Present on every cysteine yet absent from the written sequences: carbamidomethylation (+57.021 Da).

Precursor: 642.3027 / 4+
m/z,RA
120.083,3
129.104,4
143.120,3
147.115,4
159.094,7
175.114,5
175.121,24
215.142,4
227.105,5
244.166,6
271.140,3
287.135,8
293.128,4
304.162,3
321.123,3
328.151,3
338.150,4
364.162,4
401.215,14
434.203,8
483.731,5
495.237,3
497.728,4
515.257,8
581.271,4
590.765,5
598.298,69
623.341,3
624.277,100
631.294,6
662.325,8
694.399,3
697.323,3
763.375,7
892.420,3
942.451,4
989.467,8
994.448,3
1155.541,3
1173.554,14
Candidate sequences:
* (carb)-AVGALHHDPEHWPSPETFNPER, 0.90
Modifications: carbamylation on the N-terminus
Monoisotopic mass: 2565.1785 Da
Intensity explained: 33%
Protein match: Thromboxane-A synthase (TBXAS1, P24557)
Order not shown by the fragments: A1-G3, A4-W12, P13-S14
Peaks accounted for: y1 +R at 175.121, y2 +E at 304.162, y3 +P at 401.215, y4 +N at 515.257, y5 +F at 662.325, y6 +T at 763.375, y7 +E at 892.420, y8 +P at 989.467, y8 2+ at 495.237, y10 +PS at 1173.554, b3 +(carb)-AVG at 271.140, b12 2+ at 697.323, y2-NH3 at 287.135, y10-H2O at 1155.541, internal-PET at 328.151, internal-PEH at 364.162, imm. F at 120.083, imm. W at 159.094

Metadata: The sample originates from Homo sapiens. Sample details: clinical group: histologically normal; time: adult; material: monocytes; extract: basic reversed-phase peptide fractionation; method: basic reversed-phase fractionation, LTQ Orbitrap Elite; fraction: 08. Ions fragmented via HCD.